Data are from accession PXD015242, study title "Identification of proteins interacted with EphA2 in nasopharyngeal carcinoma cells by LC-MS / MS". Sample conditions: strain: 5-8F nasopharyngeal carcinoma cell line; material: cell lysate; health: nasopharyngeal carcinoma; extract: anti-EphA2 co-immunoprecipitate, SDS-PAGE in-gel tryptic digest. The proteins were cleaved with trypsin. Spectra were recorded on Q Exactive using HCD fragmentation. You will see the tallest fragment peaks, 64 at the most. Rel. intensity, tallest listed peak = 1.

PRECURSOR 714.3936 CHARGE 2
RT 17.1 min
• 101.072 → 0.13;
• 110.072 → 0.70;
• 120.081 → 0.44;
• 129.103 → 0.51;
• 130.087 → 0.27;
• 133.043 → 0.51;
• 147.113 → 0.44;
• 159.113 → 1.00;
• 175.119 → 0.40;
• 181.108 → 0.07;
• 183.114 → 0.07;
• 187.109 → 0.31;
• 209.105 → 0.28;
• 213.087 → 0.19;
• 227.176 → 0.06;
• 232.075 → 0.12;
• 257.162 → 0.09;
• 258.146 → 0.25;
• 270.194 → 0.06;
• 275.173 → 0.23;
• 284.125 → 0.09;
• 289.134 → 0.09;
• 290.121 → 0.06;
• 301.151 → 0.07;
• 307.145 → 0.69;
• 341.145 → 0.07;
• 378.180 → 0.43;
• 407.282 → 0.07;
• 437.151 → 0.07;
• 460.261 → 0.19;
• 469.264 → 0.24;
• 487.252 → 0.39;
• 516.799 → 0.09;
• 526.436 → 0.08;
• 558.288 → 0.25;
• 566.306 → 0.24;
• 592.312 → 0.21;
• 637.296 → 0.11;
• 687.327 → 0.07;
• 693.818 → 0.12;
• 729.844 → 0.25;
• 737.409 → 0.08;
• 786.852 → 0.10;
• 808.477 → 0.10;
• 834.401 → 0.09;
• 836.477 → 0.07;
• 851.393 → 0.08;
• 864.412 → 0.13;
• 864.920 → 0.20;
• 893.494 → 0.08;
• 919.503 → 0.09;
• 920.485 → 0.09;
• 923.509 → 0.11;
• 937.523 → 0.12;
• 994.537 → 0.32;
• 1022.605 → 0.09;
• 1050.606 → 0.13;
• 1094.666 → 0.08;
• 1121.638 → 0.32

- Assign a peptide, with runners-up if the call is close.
  IRNPNAAVTLAC[Carbamidomethyl]K
Chance of being right: 0.99

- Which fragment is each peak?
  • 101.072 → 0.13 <n/a>;
• 110.072 → 0.70 <n/a>;
• 120.081 → 0.44 <n/a>;
• 129.103 → 0.51 <y1-H2O>;
• 130.087 → 0.27 <y1-NH3>;
• 133.043 → 0.51 <C(cam) immonium>;
• 147.113 → 0.44 <y1>;
• 159.113 → 1.00 <n/a>;
• 175.119 → 0.40 <n/a>;
• 181.108 → 0.07 <n/a>;
• 183.114 → 0.07 <n/a>;
• 187.109 → 0.31 <n/a>;
• 209.105 → 0.28 <n/a>;
• 213.087 → 0.19 <n/a>;
• 227.176 → 0.06 <n/a>;
• 232.075 → 0.12 <n/a>;
• 257.162 → 0.09 <n/a>;
• 258.146 → 0.25 <n/a>;
• 270.194 → 0.06 <b2>;
• 275.173 → 0.23 <n/a>;
• 284.125 → 0.09 <n/a>;
• 289.134 → 0.09 <y2-H2O>;
• 290.121 → 0.06 <y2-NH3>;
• 301.151 → 0.07 <n/a>;
• 307.145 → 0.69 <y2>;
• 341.145 → 0.07 <n/a>;
• 378.180 → 0.43 <y3>;
• 407.282 → 0.07 <n/a>;
• 437.151 → 0.07 <n/a>;
• 460.261 → 0.19 <b9-H2O++>;
• 469.264 → 0.24 <b9++>;
• 487.252 → 0.39 <n/a>;
• 516.799 → 0.09 <b10-H2O++>;
• 526.436 → 0.08 <n/a>;
• 558.288 → 0.25 <n/a>;
• 566.306 → 0.24 <n/a>;
• 592.312 → 0.21 <y5>;
• 637.296 → 0.11 <n/a>;
• 687.327 → 0.07 <n/a>;
• 693.818 → 0.12 <n/a>;
• 729.844 → 0.25 <n/a>;
• 737.409 → 0.08 <b7>;
• 786.852 → 0.10 <n/a>;
• 808.477 → 0.10 <a8>;
• 834.401 → 0.09 <n/a>;
• 836.477 → 0.07 <b8>;
• 851.393 → 0.08 <n/a>;
• 864.412 → 0.13 <n/a>;
• 864.920 → 0.20 <n/a>;
• 893.494 → 0.08 <n/a>;
• 919.503 → 0.09 <b9-H2O>;
• 920.485 → 0.09 <b9-NH3>;
• 923.509 → 0.11 <n/a>;
• 937.523 → 0.12 <b9>;
• 994.537 → 0.32 <n/a>;
• 1022.605 → 0.09 <a10>;
• 1050.606 → 0.13 <b10>;
• 1094.666 → 0.08 <n/a>;
• 1121.638 → 0.32 <b11>
Probably mixed in: SVEDVRPHHTDANNQSAC[Carbamidomethyl]FEAPDQK (4+), giving b2 187.109, y2 275.173, y4 487.252, y5 558.288, y6 687.327, y7 834.401